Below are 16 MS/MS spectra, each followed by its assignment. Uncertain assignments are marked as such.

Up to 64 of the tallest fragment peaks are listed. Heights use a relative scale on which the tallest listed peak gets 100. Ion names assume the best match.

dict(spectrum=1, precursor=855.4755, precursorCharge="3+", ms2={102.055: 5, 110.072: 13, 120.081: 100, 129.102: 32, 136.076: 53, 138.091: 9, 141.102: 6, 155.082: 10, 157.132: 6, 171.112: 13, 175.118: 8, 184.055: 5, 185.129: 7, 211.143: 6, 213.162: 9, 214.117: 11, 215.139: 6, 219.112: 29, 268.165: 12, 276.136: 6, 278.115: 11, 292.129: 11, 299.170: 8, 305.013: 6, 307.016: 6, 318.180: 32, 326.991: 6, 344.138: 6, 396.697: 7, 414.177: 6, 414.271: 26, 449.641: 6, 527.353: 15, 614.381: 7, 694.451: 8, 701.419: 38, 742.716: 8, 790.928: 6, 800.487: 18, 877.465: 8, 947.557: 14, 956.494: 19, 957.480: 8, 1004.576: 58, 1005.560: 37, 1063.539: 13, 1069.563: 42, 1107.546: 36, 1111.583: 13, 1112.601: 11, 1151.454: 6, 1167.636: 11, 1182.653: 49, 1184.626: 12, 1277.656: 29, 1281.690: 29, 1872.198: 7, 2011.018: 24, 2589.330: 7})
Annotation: immonium E (102.055), immonium F (120.081), y1-H2O (129.102), immonium Y (136.076), GP internal (155.082), LG internal (171.112), PI internal (211.143), VN internal (214.117), LGP internal (268.165), NY internal (278.115), y4 (414.271), y5 (527.353), y6 (614.381), y7 (701.419), y8 (800.487), y9 (947.557), b8 (956.494), y10 (1004.576), b9 (1069.563), y11 (1167.636), b10 (1182.653), y12 (1281.690)
Proposed peptide: KEILEIDDLIVNYGFVSSLGPIK isolated at M+2 (confidence 99%)
Modifications: none
Share of listed intensity explained: 57%
Bonds covered: 12 of 22
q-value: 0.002

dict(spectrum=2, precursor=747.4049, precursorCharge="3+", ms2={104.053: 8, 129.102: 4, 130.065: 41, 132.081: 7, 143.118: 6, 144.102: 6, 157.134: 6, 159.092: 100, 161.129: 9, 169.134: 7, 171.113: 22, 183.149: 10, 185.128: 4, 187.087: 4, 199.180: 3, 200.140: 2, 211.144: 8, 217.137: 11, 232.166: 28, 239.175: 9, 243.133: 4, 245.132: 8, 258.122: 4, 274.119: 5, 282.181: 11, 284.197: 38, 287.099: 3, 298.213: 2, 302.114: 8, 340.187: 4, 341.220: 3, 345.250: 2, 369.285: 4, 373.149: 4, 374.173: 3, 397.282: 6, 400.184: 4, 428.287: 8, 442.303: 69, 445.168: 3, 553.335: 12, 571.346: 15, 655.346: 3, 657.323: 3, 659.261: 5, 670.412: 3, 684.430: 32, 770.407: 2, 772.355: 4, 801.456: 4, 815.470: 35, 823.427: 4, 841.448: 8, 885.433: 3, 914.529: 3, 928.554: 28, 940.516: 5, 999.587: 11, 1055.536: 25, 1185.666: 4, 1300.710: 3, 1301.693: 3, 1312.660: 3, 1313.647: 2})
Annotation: -
Proposed peptide: no reliable match

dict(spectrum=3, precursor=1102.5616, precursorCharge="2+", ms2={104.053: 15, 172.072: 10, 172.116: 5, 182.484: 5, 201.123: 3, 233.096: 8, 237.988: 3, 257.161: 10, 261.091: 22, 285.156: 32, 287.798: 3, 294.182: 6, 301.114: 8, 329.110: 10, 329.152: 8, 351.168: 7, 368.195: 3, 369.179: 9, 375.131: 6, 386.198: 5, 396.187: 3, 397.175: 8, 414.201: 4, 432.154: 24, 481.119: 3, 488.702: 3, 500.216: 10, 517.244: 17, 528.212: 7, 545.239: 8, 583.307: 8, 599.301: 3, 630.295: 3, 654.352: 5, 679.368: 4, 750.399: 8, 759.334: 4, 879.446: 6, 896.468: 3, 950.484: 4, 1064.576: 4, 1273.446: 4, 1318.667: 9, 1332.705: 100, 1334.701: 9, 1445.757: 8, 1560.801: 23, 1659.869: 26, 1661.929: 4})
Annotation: immonium M (104.053), NG internal (172.072), a2 (233.096), b2 (261.091), NGI internal (285.156), y2 (294.182), ENG internal (301.114), b3 (375.131), ENGI internal (414.201), b4 (432.154), a5 (517.244), b5-NH3 (528.212), b5 (545.239), PATLAE internal (583.307), y5 (679.368), y6 (750.399), b7 (759.334), y7 (879.446), y8 (950.484), y12 (1332.705), y14 (1560.801), y15 (1659.869)
Proposed peptide: MENGIVDLPATLAEALE[+14.0157]EFK (confidence 45%); alternatively MENGIVDLPATLAEALEE[+14.0157]FK (confidence 45%)

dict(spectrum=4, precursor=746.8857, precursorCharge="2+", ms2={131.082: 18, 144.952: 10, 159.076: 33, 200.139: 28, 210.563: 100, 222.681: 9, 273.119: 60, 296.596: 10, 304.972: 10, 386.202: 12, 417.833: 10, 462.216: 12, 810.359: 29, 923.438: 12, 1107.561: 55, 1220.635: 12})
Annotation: -
Proposed peptide: unassigned

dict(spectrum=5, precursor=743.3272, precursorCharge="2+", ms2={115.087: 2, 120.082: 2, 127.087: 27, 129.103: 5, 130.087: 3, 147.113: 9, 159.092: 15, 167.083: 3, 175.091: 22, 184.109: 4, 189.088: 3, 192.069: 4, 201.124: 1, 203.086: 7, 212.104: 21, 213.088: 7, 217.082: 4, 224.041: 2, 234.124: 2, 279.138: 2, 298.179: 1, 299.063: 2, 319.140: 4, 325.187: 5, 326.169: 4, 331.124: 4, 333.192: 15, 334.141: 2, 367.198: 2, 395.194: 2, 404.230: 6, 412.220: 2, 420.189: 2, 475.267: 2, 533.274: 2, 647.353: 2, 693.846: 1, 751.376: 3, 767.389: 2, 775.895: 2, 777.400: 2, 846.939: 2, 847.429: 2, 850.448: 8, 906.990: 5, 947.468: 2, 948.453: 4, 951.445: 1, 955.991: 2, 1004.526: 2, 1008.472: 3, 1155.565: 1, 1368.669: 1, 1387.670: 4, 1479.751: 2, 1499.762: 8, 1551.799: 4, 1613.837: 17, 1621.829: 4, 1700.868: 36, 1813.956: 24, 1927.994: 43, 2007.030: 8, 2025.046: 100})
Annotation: immonium F (120.082), a2 (189.088), b2 (217.082), y2 (319.140), b3 (331.124), y3 (420.189), y4 (533.274), y6 (777.400), y7 (951.445), y8 (1008.472)
Proposed peptide: SENFGC[+71.0371]LMITHY (confidence 90%)

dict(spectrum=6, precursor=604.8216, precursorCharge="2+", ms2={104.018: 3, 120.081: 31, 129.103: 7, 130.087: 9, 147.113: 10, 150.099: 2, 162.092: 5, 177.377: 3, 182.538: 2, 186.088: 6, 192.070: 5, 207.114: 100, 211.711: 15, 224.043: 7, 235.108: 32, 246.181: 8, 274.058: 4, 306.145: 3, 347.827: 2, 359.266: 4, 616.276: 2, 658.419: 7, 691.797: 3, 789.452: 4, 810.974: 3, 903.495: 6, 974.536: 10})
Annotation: immonium F (120.081), y1-H2O (129.103), y1-NH3 (130.087), y1 (147.113), AN internal (186.088), a2 (207.114), b2 (235.108), y2 (246.181), b3 (306.145), y3 (359.266), y6 (658.419), y7 (789.452), y8 (903.495), y9 (974.536)
Proposed peptide: SFANMN[+0.9840]ALIVK (confidence 95%)
Modifications: deamidation on N6
Share of listed intensity explained: 81%
Bonds covered: 7 of 10
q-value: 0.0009

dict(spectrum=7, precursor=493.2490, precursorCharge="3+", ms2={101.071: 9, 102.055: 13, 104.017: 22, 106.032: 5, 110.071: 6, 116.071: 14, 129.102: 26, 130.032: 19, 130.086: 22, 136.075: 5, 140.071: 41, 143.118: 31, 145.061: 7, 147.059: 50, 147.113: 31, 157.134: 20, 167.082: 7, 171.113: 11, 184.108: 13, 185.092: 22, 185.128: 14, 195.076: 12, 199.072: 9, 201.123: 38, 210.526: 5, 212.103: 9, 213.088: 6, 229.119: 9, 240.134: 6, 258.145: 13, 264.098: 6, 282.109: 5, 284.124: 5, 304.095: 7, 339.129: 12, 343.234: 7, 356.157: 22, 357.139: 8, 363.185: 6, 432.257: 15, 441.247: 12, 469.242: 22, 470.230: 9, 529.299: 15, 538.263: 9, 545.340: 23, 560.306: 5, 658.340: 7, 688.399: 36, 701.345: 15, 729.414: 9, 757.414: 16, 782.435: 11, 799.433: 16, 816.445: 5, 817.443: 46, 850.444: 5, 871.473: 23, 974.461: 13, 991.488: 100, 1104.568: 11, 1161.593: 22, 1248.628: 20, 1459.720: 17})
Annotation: a1 (101.071), immonium E (102.055), y1-H2O (129.102), y1-NH3 (130.086), GI-CO internal (143.118), SG internal (145.061), y1 (147.113), GI internal (171.113), b2-H2O (212.103), b2-NH3 (213.088), y2-H2O (258.145), C[+71.0371]E internal (304.095), b4-H2O (356.157), b4-NH3 (357.139), y3 (432.257), b5-H2O (469.242), y4 (545.340), y5 (688.399), y6-H2O (799.433), y6 (817.443), y7-NH3 (974.461), y7 (991.488), y8 (1104.568), y9 (1161.593), y10 (1248.628)
Proposed peptide: QTSGIC[+71.0371]EE[+14.0157]LREK (confidence 40%); alternatively something else (confidence 60%)

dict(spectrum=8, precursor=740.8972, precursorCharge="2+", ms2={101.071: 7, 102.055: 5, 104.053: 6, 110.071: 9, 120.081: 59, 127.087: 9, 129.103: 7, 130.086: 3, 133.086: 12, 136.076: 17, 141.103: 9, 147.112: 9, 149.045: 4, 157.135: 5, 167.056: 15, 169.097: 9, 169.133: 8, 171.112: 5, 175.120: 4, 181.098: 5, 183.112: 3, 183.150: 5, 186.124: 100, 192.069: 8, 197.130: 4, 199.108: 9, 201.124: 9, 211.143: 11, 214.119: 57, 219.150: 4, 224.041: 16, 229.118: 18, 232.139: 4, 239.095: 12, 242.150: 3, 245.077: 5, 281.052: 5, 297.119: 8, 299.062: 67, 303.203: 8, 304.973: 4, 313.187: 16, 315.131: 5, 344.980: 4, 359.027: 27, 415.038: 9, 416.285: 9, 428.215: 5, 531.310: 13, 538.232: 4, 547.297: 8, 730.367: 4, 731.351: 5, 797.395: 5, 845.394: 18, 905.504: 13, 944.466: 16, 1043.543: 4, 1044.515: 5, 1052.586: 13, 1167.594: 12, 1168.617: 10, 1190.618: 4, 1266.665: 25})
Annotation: immonium F (120.081), y1-H2O (129.103), y1-NH3 (130.086), y1 (147.112), IG internal (171.112), a2 (186.124), DI-CO internal (201.124), b2 (214.119), DI internal (229.118), y3 (303.203), b3 (313.187), y4 (416.285), b4 (428.215), y5 (531.310), y9 (905.504), y10 (1052.586), y11 (1167.594), y12 (1266.665)
Proposed peptide: NVVDFGAFVDIGVK isolated at M+1 (confidence 99%)
Modifications: none
Share of listed intensity explained: 47%
Bonds covered: 8 of 13
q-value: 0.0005

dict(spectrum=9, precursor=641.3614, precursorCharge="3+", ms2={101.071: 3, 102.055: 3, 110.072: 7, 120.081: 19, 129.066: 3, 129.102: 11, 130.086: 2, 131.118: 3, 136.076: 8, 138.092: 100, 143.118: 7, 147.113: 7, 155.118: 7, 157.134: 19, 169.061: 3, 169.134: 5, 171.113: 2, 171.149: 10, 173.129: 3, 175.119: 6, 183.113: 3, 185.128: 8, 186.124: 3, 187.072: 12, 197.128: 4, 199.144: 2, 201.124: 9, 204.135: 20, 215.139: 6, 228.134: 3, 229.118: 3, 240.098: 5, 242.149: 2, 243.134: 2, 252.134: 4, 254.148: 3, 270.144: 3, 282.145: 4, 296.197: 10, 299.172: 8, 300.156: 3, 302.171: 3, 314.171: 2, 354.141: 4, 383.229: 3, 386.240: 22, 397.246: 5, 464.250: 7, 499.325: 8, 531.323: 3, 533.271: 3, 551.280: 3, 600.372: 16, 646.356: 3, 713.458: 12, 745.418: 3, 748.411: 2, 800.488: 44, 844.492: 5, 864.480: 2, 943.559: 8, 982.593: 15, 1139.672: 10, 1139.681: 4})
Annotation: immonium Q (101.071), immonium E (102.055), a2 (157.134), y1 (175.119), b2 (185.128), b3 (314.171), y4 (531.323), y5 (646.356), y6 (745.418), y7 (844.492), y8 (943.559), y10 (1139.681)
Proposed peptide: ALEQNLNPVVVVN[+0.9840]KIDR (confidence 90%)
Modifications: deamidation on N13
Share of listed intensity explained: 13%
Bonds covered: 9 of 16
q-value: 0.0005

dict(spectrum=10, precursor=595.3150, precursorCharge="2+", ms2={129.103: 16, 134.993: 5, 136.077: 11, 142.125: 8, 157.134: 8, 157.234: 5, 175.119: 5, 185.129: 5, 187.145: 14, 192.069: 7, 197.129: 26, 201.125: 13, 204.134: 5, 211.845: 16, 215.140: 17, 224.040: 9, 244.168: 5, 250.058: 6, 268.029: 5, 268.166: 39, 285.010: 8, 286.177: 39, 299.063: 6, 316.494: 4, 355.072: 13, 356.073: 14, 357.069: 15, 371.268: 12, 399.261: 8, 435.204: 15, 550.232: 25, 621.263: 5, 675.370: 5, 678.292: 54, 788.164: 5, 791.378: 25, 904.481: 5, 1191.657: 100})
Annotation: y1-H2O (129.103), AL-CO internal (157.134), AL internal (185.129), a2 (187.145), b2-H2O (197.129), y2 (204.134), b2 (215.140), b3-H2O (268.166), b3 (286.177), a4 (371.268), b4 (399.261), y4 (435.204), y5 (550.232), y6 (621.263), y7 (678.292), y8 (791.378)
Proposed peptide: ITALIGAN[+0.9840]GC[+71.0371]GK (confidence 90%)

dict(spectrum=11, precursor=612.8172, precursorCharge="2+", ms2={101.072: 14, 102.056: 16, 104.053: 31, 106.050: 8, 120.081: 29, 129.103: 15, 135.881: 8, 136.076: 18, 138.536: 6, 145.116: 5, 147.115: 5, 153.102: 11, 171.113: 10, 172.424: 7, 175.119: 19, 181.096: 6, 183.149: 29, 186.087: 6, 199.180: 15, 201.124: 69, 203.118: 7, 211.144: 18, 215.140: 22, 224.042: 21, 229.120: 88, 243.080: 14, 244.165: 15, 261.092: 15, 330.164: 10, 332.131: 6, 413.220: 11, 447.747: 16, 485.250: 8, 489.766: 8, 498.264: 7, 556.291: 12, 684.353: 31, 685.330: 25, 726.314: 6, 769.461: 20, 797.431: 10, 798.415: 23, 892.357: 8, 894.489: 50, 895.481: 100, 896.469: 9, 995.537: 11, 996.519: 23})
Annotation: immonium E (102.056), immonium F (120.081), immonium Y (136.076), y1 (175.119), PL-CO internal (183.149), a2 (201.124), PL internal (211.144), b2 (229.120), b3 (330.164), y3 (485.250), y4 (556.291), y5 (685.330), y6 (798.415), y7 (895.481), y8 (996.519)
Proposed peptide: VETPLQ[+0.9840]AYFR (confidence 90%)
Modifications: deamidation on Q6
Share of listed intensity explained: 53%
Bonds covered: 7 of 9
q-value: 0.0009

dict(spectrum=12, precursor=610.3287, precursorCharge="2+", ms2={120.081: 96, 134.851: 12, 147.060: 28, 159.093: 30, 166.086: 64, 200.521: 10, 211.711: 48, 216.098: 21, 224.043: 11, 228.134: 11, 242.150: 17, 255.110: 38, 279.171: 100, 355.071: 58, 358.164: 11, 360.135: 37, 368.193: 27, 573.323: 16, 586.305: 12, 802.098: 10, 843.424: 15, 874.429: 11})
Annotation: immonium F (120.081), y1 (166.086), AGV internal (228.134), LQ internal (242.150), y2 (279.171), b3 (360.135), b5 (586.305)
Proposed peptide: ANC[+71.0371]ILQAGVLF (confidence 80%); alternatively something else (confidence 20%)

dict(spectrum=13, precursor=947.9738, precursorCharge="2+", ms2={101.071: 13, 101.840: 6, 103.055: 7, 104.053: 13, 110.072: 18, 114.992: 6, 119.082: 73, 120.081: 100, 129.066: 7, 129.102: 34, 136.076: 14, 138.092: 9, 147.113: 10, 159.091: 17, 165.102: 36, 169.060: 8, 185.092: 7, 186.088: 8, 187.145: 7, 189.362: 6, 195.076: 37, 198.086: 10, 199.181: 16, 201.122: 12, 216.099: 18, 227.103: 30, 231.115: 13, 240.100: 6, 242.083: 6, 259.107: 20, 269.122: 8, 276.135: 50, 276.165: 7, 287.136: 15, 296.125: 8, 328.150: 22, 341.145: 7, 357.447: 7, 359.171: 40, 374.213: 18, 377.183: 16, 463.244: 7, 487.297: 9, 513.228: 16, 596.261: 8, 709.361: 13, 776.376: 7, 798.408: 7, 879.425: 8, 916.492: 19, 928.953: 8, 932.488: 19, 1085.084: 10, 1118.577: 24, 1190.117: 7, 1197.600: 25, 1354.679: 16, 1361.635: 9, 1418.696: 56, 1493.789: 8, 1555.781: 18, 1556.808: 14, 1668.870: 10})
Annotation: immonium Q (101.071), immonium M (104.053), immonium F (120.081), immonium W (159.091), b2-NH3 (259.107), b2 (276.135), b3-H2O (359.171), y3 (374.213), b3 (377.183), y4 (487.297), b7 (776.376), y8 (932.488), y9 (1118.577), y12 (1418.696)
Proposed peptide: FQTVGGWWAQVM[+15.9949]LAQR isolated at M+1 (confidence 80%); alternatively FQTVGGWW[+15.9949]AQVMLAQR isolated at M+1 (confidence 10%)

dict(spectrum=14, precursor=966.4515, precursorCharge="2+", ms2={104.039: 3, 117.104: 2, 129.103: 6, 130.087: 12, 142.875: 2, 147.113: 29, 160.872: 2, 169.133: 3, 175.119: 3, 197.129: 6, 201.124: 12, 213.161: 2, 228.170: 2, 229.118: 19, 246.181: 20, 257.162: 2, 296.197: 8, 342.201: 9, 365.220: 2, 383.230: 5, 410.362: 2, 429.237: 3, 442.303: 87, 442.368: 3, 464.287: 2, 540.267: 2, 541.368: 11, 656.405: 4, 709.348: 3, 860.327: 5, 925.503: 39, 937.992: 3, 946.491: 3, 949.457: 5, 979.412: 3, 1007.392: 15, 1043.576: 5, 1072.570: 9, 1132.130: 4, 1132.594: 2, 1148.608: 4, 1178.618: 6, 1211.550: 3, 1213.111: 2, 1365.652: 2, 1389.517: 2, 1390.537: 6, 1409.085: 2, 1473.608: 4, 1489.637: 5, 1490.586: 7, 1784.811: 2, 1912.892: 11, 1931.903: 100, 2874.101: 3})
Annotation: y1-H2O (129.103), y1-NH3 (130.087), y1 (147.113), VP-CO internal (169.133), VP internal (197.129), a2 (201.124), y2-H2O (228.170), b2 (229.118), y2 (246.181), VPV internal (296.197), b3 (342.201), b4 (429.237), y4 (442.303), b5-H2O (540.267), y5 (541.368), y6 (656.405), b7 (860.327), y9 (925.503), b8 (1007.392), y10 (1072.570), y11 (1211.550), b13 (1490.586)
Proposed peptide: DLLSEYDFPGDDVPVVK plus an aluminium ion in place of three protons (+23.958 Da), site not determined (confidence 90%)

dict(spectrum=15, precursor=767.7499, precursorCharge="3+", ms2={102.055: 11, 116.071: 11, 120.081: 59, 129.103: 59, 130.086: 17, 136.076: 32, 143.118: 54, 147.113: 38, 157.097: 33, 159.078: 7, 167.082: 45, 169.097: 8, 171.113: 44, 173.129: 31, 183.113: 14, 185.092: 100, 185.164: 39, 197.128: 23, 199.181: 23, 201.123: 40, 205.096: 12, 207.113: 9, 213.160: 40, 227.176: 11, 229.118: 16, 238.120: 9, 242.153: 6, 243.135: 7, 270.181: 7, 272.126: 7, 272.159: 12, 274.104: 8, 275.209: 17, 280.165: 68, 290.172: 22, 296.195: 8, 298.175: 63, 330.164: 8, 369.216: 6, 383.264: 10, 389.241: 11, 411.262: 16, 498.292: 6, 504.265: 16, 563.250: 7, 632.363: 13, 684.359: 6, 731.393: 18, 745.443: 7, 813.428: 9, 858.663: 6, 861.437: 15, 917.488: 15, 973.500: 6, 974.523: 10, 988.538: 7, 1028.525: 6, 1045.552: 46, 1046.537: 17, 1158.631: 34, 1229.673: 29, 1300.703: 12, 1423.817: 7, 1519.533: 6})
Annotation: immonium E (102.055), immonium F (120.081), y1-H2O (129.103), y1-NH3 (130.086), a2 (143.118), y1 (147.113), b2 (171.113), y2-H2O (272.159), SAD internal (274.104), PSI-H2O internal (280.165), y2 (290.172), PSI internal (298.175), APSI internal (369.216), y3 (389.241), PSIL internal (411.262), PSILS internal (498.292), y4 (504.265), y5 (632.363), y6 (745.443), y17 2+ (917.488), y8 (988.538), y9-NH3 (1028.525), y9 (1045.552), y10 (1158.631), y11 (1229.673), y12 (1300.703)
Proposed peptide: VAPSILSADFAALGNEIKDVE[+14.0157]K (confidence 90%)
Modifications: methylation on E21
Share of listed intensity explained: 50%
Bonds covered: 13 of 21
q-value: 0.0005

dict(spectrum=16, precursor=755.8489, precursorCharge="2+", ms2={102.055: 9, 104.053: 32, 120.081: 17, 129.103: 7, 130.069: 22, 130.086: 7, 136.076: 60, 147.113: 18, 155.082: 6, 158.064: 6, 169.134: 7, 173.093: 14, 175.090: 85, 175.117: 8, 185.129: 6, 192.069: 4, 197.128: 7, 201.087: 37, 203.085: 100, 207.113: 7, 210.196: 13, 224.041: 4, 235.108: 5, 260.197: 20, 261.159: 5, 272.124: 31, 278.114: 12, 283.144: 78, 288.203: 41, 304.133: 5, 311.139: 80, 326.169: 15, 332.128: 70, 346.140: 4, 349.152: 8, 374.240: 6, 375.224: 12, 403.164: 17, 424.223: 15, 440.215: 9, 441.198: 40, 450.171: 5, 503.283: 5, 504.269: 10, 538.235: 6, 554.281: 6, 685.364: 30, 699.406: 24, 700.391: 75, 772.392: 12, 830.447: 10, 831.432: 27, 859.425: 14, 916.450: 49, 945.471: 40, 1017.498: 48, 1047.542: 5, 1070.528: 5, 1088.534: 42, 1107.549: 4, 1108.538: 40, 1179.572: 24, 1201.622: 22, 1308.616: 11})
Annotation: immonium E (102.055), immonium M (104.053), y1-H2O (129.103), y1-NH3 (130.086), immonium Y (136.076), y1 (147.113), PV-CO internal (169.134), AE-CO internal (173.093), a2 (175.090), PV internal (197.128), AE internal (201.087), b2 (203.085), AY-CO internal (207.113), AY internal (235.108), y2 (260.197), AEA internal (272.124), YN internal (278.114), a3 (304.133), PVE internal (326.169), b3 (332.128), AYN internal (349.152), y3 (375.224), b4 (403.164), PVEN[+0.9840] internal (441.198), y4 (504.269), PVEN[+0.9840]I internal (554.281), y6 (700.391), y7 (831.432), y8 (945.471), y9 (1108.538), y10 (1179.572), y11 (1308.616)
Proposed peptide: MAEAYNMPVEN[+0.9840]IK (confidence 95%)
Modifications: deamidation on N11
Share of listed intensity explained: 59%
Bonds covered: 10 of 12
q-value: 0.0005

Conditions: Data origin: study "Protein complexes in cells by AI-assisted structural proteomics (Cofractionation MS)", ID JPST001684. Species sampled: Bacillus subtilis subsp. subtilis str. 168. Cleaved with trypsin. Measurements were performed with Q Exactive as the instrument.